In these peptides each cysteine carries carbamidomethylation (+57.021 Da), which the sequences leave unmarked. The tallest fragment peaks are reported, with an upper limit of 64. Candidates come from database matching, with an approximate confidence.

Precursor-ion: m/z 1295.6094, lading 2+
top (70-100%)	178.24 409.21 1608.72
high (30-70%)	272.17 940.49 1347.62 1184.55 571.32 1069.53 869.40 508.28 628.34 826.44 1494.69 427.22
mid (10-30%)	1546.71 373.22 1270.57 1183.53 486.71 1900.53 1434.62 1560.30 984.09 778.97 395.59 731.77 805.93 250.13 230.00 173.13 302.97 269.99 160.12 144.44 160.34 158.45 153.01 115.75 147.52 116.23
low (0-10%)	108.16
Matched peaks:
mz,ion
272.17,y2
373.22,y3
409.21,b4-H2O
427.22,b4
508.28,b5-H2O
571.32,y5
628.34,y6
826.44,y8
869.40,b9
940.49,y10
1069.53,y11
1184.55,y12
1347.62,y13
1494.69,y14
1608.72,y15
Candidate peptides:
1. [Gln->pyro-Glu]-QTITVGDNGINFYDEGGPTGPTTPR, probability 99%
Mods: cyclisation to pyroglutamate on the N-terminus
Elemental formula: C112H168N30O41
Monoisotopic mass: 2589.1983 Da
Precursor error: +2.3 ppm
Intensity explained: 57%
Bond coverage: 13 of 24
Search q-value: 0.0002
Observed mass: 2589.204 Da
Stretches of unproven order: Q1-T4, V5-G9, P18-T19, P21-T22, P24-R25

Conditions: The sample is from Prevotella intermedia ATCC 25611 = DSM 20706. Sample details: strain: ATCC 25611; medium: brain-heart infusion and tryptic soy broth with hemin, vitamin K and cysteine; time: 24 h growth. Digest: trypsin. Fragmentation was carried out by HCD, with Orbitrap Fusion Lumos as the instrument.